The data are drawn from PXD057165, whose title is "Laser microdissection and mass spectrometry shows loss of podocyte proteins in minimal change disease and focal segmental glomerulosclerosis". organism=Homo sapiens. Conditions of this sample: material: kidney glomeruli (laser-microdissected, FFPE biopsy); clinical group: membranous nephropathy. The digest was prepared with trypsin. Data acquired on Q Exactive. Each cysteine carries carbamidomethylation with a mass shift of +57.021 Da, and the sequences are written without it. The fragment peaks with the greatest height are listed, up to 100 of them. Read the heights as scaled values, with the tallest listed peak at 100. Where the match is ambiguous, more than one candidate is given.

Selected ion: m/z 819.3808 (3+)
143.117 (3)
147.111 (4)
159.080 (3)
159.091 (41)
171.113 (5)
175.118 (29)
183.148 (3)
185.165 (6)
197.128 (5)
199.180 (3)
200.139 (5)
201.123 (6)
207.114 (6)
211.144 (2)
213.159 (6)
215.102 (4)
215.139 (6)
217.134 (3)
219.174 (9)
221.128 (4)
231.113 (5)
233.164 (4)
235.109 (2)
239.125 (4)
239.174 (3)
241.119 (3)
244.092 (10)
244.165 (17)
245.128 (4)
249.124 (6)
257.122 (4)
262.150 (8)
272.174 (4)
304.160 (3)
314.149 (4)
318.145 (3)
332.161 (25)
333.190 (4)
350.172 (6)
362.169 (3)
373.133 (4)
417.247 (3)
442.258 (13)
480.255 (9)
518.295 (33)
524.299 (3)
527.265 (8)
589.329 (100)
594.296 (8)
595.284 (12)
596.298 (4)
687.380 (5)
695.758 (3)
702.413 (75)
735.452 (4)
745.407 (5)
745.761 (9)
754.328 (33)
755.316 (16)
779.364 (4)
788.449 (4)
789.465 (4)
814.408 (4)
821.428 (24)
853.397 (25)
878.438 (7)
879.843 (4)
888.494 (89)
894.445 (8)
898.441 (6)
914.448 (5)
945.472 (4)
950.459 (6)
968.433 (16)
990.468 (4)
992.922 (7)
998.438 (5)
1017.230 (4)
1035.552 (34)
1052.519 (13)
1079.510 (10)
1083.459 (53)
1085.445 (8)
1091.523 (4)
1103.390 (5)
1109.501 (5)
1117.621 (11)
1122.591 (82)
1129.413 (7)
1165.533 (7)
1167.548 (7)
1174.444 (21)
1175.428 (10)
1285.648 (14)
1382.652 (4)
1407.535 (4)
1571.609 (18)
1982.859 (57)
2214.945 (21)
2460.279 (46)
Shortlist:
1. RGTCNYYANAYSFWLATIER 90%
Modified residues: only the fixed ones
Chemical formula: C111H158N30O32S
Theoretical neutral mass: 2455.1379 Da
Precursor error: -7.1 ppm
Intensity explained: 39%
Bonds covered: 10 of 19
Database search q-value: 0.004
From protein: Collagen alpha-1(IV) chain (COL4A1, P02462)
Location: 1619-1638
Neutral mass: 2455.121 Da
Peak identities: {"y5": 589.329, "y7": 888.494, "y9": 1122.591, "y6": 702.413, "imm(W)": 159.091, "y8": 1035.552, "y4": 518.295, "y1": 175.118, "y10": 1285.648, "internal ANA": 257.122, "y3": 417.247, "y2": 304.160}